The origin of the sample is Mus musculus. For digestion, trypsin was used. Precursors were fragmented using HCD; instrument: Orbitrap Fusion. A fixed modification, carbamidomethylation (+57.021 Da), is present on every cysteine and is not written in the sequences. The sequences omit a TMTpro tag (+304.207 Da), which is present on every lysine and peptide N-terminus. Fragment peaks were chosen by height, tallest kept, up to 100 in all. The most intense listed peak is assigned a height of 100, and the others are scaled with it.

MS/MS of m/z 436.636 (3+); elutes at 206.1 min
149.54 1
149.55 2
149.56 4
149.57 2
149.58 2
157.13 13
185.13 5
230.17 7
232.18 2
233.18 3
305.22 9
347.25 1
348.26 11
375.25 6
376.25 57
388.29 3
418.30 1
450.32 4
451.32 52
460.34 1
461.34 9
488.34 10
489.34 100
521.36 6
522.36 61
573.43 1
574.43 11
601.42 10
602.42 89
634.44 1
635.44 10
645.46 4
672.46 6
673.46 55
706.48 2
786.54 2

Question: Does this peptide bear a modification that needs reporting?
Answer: None.

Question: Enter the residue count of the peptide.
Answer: The peptide has 7 residues.

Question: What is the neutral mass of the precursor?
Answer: Taking the proton mass 1.00728 off the m/z and then multiplying by 3 gives 1306.886 Da.

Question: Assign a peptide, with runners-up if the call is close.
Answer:
* ALLALAK - 99%

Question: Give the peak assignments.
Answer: 157.13 -> internal LA-28; 185.13 -> internal LA; 305.22 -> intact tag; 348.26 -> a1; 376.25 -> b1; 451.32 -> y1; 461.34 -> a2; 489.34 -> b2; 522.36 -> y2; 574.43 -> a3; 602.42 -> b3; 635.44 -> y3; 645.46 -> a4; 673.46 -> b4; 706.48 -> y4; 786.54 -> b5

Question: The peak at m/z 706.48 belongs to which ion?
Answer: m/z 706.48 corresponds to y4, i.e. the last 4 residues (ALAK), charge 1+.

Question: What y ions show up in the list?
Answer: y1, y2, y3 and y4.

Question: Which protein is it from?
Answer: AT-rich interactive domain-containing protein 1A (Arid1a, A2BH40), residues 2235 to 2241 (other genes whose proteins hold it: 1).